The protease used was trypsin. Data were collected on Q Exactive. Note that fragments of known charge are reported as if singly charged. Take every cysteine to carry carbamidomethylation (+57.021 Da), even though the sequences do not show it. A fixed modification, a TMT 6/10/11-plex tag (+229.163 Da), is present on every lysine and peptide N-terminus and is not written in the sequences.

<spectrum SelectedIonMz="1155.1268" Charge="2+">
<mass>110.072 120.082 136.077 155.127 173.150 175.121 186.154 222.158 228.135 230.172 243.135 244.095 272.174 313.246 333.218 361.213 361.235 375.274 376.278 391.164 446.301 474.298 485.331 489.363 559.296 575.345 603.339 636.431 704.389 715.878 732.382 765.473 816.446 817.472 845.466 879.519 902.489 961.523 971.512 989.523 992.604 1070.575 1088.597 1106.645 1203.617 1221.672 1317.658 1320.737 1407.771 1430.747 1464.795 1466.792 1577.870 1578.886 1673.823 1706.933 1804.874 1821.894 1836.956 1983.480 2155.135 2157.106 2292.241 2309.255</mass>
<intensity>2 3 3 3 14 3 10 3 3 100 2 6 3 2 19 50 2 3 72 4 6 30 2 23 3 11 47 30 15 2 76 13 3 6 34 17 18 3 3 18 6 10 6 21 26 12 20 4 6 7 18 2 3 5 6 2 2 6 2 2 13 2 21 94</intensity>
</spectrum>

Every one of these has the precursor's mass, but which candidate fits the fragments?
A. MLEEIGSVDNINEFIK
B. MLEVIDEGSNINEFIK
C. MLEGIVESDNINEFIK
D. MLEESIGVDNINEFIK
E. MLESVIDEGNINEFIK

MLEEIGSVDNINEFIK, candidate A. Matched fragment ions of the b and y series: 26 for A, 15 for B, 17 for C, 21 for D and 15 for E.

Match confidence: 99%
Identified fragments: 120.082 [imm. F] | 228.135 [internal NI] | 230.172 [intact tag] | 243.135 [internal LE] | 244.095 [internal NE] | 333.218 [a1] | 361.213 [b1] | 376.278 [y1] | 391.164 [internal NEF] | 446.301 [a2] | 474.298 [b2] | 489.363 [y2] | 575.345 [a3] | 603.339 [b3] | 636.431 [y3] | 704.389 [y10 2+] | 732.382 [b4] | 765.473 [y4] | 817.472 [a5] | 845.466 [b5] | 879.519 [y5] | 902.489 [b6] | 961.523 [a7] | 971.512 [b7-H2O] | 989.523 [b7] | 992.604 [y6] | 1070.575 [b8-H2O] | 1088.597 [b8] | 1106.645 [y7] | 1203.617 [b9] | 1221.672 [y8] | 1317.658 [b10] | 1320.737 [y9] | 1407.771 [y10] | 1430.747 [b11] | 1464.795 [y11] | 1577.870 [y12] | 1578.886 [y12 iso1] | 1673.823 [b13] | 1706.933 [y13] | 2309.255 [parent]